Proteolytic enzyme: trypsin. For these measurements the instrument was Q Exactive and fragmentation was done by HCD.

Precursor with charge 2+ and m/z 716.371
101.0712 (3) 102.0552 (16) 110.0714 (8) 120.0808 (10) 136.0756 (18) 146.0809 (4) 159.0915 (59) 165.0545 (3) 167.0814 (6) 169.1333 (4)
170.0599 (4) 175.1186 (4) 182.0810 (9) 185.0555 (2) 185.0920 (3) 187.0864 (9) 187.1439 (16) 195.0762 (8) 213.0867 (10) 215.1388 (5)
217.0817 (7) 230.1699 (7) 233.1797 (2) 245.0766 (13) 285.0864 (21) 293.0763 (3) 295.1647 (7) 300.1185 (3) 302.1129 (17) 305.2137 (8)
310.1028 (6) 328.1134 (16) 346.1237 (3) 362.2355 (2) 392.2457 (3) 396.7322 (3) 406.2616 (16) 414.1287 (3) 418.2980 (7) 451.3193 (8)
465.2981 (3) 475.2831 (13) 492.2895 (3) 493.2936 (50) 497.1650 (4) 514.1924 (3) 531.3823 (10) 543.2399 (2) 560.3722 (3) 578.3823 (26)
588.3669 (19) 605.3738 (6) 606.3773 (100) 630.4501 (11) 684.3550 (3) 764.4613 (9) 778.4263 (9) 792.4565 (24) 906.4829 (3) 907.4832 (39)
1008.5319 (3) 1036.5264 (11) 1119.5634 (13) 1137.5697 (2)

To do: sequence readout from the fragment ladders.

The 2+ precursor ion, m/z 716.371, has neutral mass 1430.727 Da.

Here is the b series, read from the N-terminus and starting from a proton (1.007):
b1 406.2616: +405.2543 = T with the terminal +304.21
b2 493.2936: +87.0320 = S
b3 606.3773: +113.0837 = L/I
b4 792.4565: +186.0792 = W
b5 907.4832: +115.0267 = D
b6 1036.5264: +129.0432 = E
b7 1137.5697: +101.0433 = T
MH+ - H2O - last b ion: 276.15 = possibly L/I + Y (order not shown)

These steps get as far as [TMTpro]-TSLWDET{276.15}, leaving the gaps open. Leu and Ile weigh the same, so both are written L.

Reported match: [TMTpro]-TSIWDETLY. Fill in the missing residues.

LY weighs 276.147, for the gap of 276.15.
Its calculated mass is 1430.725 Da, and the precursor gives 1430.727.

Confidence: confident, 99%
Interpreted peaks:
m/z 182.08: y1
m/z 295.16: y2
m/z 406.26: b1
m/z 493.29: b2
m/z 606.38: b3
m/z 792.46: b4
m/z 907.48: b5
m/z 1036.53: b6
m/z 1137.57: b7
m/z 475.28: b2-H2O
m/z 588.37: b3-H2O
m/z 1119.56: b7-H2O
m/z 465.30: a2
m/z 578.38: a3
m/z 764.46: a4
m/z 1008.53: a6
m/z 187.14: internal TL-CO
m/z 215.14: internal TL
m/z 217.08: internal DE-CO
m/z 245.08: internal DE
m/z 302.11: internal WD
m/z 328.11: internal DET-H2O
m/z 346.12: internal DET
m/z 102.06: immonium E
m/z 136.08: immonium Y
m/z 159.09: immonium W
m/z 305.21: intact tag